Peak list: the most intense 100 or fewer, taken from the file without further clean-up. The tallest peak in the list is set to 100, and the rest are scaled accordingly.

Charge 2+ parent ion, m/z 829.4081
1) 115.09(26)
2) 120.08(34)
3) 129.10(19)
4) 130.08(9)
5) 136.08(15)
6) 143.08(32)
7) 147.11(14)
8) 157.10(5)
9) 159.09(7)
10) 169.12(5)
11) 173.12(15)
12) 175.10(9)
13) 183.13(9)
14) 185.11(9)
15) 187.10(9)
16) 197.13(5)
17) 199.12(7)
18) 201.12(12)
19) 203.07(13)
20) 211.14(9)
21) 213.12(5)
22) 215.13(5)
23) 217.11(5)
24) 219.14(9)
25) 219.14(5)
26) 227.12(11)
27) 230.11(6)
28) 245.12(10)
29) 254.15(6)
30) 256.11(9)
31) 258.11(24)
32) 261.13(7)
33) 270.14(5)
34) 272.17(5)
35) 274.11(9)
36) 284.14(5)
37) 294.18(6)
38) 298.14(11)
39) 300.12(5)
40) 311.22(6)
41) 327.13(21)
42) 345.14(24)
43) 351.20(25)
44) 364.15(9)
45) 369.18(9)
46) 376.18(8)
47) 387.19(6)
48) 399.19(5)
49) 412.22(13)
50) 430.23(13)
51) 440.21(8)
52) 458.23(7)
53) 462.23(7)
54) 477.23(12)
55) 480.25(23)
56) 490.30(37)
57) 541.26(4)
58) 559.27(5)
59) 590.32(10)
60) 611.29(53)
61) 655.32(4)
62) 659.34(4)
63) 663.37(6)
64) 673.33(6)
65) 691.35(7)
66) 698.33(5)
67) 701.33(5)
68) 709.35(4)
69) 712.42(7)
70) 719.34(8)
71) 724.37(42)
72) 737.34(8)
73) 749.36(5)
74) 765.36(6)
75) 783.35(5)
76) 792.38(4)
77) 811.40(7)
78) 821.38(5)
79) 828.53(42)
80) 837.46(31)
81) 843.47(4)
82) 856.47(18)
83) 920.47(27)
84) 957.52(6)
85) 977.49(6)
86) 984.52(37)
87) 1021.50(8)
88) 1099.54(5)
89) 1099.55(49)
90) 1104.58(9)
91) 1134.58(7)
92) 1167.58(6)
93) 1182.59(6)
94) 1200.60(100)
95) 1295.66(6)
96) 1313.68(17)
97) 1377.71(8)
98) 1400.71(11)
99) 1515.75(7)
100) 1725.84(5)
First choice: AADSLTDFLIMEGFK - very strong
Modified residues: none | Chemical formula: C75H116N16O24S | Calculated monoisotopic mass: 1656.8069 Da | Cleavages seen: 12 of 14 | Residues whose order the peaks leave open: F14-K15
Annotated peaks: 115.09: a2, 120.08: imm F, 143.08: b2, 203.07: int. DS, 258.11: b3, 294.18: y2, 327.13: b4-H2O, 345.14: b4, 351.20: y3, 364.15: int. TDF, 376.18: int. DFL, 387.19: int. ADSL, 440.21: b5-H2O, 458.23: b5, 477.23: int. LTDF, 480.25: y4, 541.26: b6-H2O, 559.27: b6, 611.29: y5, 724.37: y6, 821.38: b8, 837.46: y7, 984.52: y8, 1099.55: y9, 1182.59: y10-H2O, 1200.60: y10, 1295.66: y11-H2O, 1313.68: y11, 1400.71: y12, 1515.75: y13

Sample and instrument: Cleavage enzyme: trypsin.